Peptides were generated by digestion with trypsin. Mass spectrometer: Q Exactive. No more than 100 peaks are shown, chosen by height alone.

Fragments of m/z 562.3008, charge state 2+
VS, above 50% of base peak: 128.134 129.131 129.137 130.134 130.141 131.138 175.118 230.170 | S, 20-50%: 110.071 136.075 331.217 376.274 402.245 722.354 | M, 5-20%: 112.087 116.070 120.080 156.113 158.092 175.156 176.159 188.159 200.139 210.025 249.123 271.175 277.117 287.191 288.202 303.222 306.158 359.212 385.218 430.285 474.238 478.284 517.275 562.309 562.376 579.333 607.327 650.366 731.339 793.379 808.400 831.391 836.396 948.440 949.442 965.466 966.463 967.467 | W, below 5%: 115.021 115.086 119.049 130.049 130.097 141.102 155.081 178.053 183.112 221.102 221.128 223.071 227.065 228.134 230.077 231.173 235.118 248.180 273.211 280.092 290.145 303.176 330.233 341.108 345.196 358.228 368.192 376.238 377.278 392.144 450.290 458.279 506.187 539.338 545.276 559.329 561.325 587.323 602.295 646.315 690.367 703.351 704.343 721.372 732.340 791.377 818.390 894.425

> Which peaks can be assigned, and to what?
y1 = 175.118, y2 = 288.202, y3 = 402.245, y4 = 517.275, y5 = 646.315, y6 = 793.379, b1 = 331.217, b2 = 478.284, b3 = 607.327, b4 = 722.354, b5 = 836.396, y1-NH3 = 158.092, y2-NH3 = 271.175, y3-NH3 = 385.218, b4-H2O = 704.343, b5-H2O = 818.390, a1 = 303.222, a2 = 450.290, a3 = 579.333, a5 = 808.400, internal FED = 392.144, internal FEDN = 506.187, Imm-R-NH3 = 112.087, Imm-F = 120.080, tag ion = 230.170, reporter = 128.134, reporter = 129.131, reporter = 129.137, reporter = 130.134, reporter = 130.141, reporter = 131.138, tag ion iso1 = 231.173

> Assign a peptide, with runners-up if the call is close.
(tmt)-TFEDNIR
Match confidence: confident, 99%

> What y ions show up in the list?
y1, y2, y3, y4, y5 and y6.

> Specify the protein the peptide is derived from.
Crooked neck-like protein 1 (CRNKL1, Q9BZJ0), residues 230 to 236.

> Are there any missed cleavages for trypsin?
No missed cleavages.

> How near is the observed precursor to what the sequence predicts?
Theoretical m/z = 562.3009, thus error = -0.2 ppm.